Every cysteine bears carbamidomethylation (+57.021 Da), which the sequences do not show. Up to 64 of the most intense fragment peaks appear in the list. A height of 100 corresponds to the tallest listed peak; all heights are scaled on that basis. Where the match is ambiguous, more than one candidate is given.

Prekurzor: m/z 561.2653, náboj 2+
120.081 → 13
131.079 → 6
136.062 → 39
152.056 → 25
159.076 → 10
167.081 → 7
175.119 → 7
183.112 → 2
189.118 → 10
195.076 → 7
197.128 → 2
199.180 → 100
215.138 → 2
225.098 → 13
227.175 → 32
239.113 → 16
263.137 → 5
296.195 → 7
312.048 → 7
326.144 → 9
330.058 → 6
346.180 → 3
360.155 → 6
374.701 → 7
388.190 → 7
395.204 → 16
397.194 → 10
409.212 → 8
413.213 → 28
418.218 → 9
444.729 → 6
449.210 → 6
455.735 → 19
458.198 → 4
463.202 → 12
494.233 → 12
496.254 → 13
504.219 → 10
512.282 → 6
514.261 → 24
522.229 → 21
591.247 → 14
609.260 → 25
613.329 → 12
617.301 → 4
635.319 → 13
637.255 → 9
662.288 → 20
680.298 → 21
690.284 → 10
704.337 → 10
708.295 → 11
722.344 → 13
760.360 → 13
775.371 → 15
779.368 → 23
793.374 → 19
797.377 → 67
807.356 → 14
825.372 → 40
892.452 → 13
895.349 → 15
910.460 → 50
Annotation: SA internal 159.08, a(2) 199.18, HS internal 225.10, b(2) 227.18, TH internal 239.11, b(3)-H3PO4 296.20, THS internal 326.14, b(7)-H3PO4(2+) 374.70, y(4)-H2O 395.20, y(4) 413.21, b(8)-H3PO4(2+) 418.22, y(9)-H3PO4(2+) 455.74, b(8)-H2O(2+) 458.20, y(5)-H2O 496.25, y(5) 514.26, y(6) 613.33, y(8)-H3PO4 797.38, y(8) 895.35, y(9)-H3PO4 910.46
Peptide call: ILS[Phospho]DVTHSAV, 99%
Modified residues: phosphorylation on S3
Formula: C45H77N12O19P
Mass error: -0.5 ppm
Cleavages seen: 4 of 9
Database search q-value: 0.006
From protein: AP2-associated protein kinase 1 (AAK1, Q2M2I8)
Location: 635-644
Neutral mass: 1120.516 Da
Stretches of unproven order: S3-D4, H7-V10

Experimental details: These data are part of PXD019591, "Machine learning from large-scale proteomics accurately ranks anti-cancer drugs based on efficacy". The origin of the sample is Homo sapiens. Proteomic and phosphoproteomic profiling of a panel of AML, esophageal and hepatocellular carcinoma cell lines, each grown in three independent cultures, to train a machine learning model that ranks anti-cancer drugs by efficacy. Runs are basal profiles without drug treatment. Sample details: material: cancer cell line. The protease used was trypsin. MS/MS acquired on Q Exactive Plus.